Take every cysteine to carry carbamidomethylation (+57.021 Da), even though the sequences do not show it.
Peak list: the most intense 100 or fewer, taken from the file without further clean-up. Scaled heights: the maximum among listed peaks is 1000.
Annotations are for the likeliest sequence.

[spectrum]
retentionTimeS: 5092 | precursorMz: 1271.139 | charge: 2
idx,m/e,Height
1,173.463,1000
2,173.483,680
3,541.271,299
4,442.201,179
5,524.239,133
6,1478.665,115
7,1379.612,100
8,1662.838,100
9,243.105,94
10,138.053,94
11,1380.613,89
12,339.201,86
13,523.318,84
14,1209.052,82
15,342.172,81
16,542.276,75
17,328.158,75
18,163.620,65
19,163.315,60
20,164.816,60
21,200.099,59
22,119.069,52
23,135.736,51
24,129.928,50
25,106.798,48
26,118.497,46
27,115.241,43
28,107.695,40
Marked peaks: 200.099 (b2) | 328.158 (b3) | 339.201 (int(PQI)) | 442.201 (b4) | 523.318 (int(PQIAI)) | 524.239 (b5-NH3) | 541.271 (b5) | 542.276 (b5 iso1) | 1379.612 (y13) | 1380.613 (y13 iso1) | 1478.665 (y14)
Possible peptides:
#1 AQQNVPQIAIVITDGDSLDEAESK | probable
Calculated monoisotopic mass: 2540.2606 Da
Explained intensity: 33%
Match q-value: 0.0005
Protein match: Collagen alpha-6(VI) chain-like protein (ROHU_035255, A0A498LQS3)
Protein's organism: Labeo rohita
Precursor neutral mass: 2540.263 Da

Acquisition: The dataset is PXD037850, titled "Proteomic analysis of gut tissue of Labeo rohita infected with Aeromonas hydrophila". Sample organism: Labeo rohita. Recorded for this sample: material: intestine tissue; treatment: vehicle (PBS injection); time: 48 hours post infection. The digesting enzyme was trypsin. MS instrument: Orbitrap Fusion | fragmentation: HCD.